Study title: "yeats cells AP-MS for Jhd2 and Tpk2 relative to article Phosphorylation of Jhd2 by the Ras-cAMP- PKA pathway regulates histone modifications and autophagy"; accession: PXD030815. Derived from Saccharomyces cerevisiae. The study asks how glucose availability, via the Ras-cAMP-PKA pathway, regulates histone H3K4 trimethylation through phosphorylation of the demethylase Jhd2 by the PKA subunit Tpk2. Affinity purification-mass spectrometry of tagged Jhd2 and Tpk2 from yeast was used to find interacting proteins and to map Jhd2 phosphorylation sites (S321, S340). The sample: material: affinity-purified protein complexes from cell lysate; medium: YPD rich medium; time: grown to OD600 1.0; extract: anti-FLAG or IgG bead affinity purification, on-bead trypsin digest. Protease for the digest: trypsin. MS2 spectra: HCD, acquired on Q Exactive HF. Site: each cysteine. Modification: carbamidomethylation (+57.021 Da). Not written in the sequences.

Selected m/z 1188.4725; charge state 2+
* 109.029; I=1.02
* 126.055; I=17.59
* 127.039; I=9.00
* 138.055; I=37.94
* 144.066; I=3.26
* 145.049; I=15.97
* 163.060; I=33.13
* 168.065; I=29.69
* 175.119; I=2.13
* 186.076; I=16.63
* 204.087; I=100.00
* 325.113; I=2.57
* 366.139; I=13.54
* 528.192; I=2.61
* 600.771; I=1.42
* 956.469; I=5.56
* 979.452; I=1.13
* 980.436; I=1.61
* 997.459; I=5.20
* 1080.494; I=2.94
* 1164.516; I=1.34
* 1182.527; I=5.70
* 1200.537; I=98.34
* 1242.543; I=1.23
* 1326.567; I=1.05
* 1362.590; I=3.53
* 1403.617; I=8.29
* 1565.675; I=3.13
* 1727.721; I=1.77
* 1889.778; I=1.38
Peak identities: no ion series assigned
Best hit: not identified
Measured neutral mass: 2374.930 Da